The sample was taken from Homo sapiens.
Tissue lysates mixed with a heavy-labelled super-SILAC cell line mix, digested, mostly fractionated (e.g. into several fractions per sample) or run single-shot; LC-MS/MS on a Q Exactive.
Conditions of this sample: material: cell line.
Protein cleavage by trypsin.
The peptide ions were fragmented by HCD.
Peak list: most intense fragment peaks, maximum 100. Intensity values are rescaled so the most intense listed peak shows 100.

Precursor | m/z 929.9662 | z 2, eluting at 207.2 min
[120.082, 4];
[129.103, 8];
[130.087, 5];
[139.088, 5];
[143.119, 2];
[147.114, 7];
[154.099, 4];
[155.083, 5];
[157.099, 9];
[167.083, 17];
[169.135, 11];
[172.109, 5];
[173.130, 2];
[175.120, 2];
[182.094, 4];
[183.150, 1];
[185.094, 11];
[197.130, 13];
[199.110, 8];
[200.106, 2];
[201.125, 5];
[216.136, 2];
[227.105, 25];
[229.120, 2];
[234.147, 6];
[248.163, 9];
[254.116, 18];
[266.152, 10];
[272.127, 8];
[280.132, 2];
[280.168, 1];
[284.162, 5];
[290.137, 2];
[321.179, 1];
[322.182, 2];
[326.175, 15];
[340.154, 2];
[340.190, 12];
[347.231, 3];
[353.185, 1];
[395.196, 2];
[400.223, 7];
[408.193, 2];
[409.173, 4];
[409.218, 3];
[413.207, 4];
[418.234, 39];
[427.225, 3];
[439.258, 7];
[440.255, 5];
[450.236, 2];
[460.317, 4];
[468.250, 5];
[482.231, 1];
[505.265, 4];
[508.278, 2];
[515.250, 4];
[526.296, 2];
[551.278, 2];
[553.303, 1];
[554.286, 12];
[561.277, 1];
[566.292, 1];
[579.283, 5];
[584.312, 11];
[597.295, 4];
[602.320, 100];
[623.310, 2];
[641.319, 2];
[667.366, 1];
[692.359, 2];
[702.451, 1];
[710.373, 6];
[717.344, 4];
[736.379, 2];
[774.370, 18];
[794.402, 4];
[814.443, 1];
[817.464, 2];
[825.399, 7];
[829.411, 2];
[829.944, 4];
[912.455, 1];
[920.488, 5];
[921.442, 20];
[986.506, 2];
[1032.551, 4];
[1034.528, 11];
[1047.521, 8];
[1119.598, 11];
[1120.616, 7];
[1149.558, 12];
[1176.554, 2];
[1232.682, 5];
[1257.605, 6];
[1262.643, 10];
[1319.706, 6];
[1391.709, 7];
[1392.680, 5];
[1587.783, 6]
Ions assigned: 147.114 -> y1 +K, 234.147 -> y2 +S, 321.179 -> y3 +S, 418.234 -> y4 +P, 505.265 -> y5 +S, 602.320 -> y6 +P, 717.344 -> y7 +D, 774.370 -> y8 +G, 921.442 -> y9 +F, 1034.528 -> y10 +L, 1149.558 -> y11 +D, 1262.643 -> y12 +L, 1587.783 -> y15 +PVE, 794.402 -> y15 2+, 185.094 -> b2 +PS, 272.127 -> b3 +S, 468.250 -> b5 +PV, 597.295 -> b6 +E, 710.373 -> b7 +L, 825.399 -> b8 +D, 1257.605 -> b12, 129.103 -> y1-H2O, 130.087 -> y1-NH3, 216.136 -> y2-H2O, 400.223 -> y4-H2O, 584.312 -> y6-H2O, 623.310 -> y12-NH3 2+, 829.411 -> y16-NH3 2+, 167.083 -> b2-H2O, 254.116 -> b3-H2O, 450.236 -> b5-H2O, 579.283 -> b6-H2O, 692.359 -> b7-H2O, 920.488 -> b9-H2O, 157.099 -> a2, 440.255 -> a5, 169.135 -> int(PV-CO), 197.130 -> int(PV), 201.125 -> int(VE-CO), 229.120 -> int(VE), 266.152 -> int(SPV-H2O), 284.162 -> int(SPV), 326.175 -> int(PVE), 413.207 -> int(SPVE), 439.258 -> int(PVEL), 554.286 -> int(PVELD), 120.082 -> immonium F
Leading candidate: PSSPVELDLFGDPSPSSK (prob. 99%)
Modifications: none; Formula: C82H127N19O30; Theoretical neutral mass: 1857.8996 Da; Mass error: +9.8 ppm; From protein: Epsin-3 (EPN3, Q9H201); Position in protein: 447-464